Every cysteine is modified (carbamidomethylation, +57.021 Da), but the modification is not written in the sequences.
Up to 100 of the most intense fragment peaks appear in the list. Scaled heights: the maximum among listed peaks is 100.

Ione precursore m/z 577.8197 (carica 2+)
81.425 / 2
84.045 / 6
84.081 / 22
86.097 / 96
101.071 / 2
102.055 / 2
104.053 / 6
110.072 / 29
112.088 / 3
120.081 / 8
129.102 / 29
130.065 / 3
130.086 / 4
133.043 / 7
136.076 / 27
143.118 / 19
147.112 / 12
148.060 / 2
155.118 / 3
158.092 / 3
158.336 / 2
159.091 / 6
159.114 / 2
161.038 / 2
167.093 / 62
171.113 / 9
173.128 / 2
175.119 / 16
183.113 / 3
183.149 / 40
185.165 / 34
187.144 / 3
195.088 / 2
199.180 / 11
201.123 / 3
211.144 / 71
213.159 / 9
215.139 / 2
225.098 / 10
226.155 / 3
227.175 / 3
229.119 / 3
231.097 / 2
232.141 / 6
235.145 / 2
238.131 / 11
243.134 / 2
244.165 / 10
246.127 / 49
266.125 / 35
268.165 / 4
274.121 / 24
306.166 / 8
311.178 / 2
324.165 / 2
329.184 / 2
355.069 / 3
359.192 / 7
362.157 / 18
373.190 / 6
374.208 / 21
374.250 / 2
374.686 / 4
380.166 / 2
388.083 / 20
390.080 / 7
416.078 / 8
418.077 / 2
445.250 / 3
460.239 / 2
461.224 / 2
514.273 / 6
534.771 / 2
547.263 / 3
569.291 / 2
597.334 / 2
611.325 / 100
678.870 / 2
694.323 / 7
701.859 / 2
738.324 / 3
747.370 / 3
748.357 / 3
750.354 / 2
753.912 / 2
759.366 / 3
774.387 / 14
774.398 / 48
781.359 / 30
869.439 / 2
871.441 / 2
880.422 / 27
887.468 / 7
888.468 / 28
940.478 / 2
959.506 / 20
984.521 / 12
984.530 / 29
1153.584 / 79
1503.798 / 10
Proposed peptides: {"AVPLYPGNPAR": "99%"}
Chemical formula: C53H83N15O14; Theoretical neutral mass: 1153.6244 Da; Mass error: +0.4 ppm; Bonds covered: 6 of 10; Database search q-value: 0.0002; Protein match: Uncharacterized protein (NEMVEDRAFT_v1g113641, A7SCR9); Protein positions: 220-230; Taxon: Nematostella vectensis; Stretches of unproven order: A1-V2, G7-A10
Peak assignments:
* 611.325 = y6+
* 86.097 = imm(L/I)
* 984.530 = y9+
* 136.076 = imm(Y)
* 374.208 = PLY internal
* 143.118 = a2+
* 175.119 = y1+
* 774.387 = y7+
* 171.113 = b2+
* 306.166 = y6++
* 887.468 = y8+
* 514.273 = y5+
* 268.165 = b3+
* 158.092 = y1-NH3+
* 112.088 = imm(R-NH3)

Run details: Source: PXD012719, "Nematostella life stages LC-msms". The sample was obtained from Nematostella vectensis. Protease for the digest: trypsin. Instrument | Q Exactive. Fragment m/z values are singly charged equivalents where a charge could be assigned, and as recorded otherwise.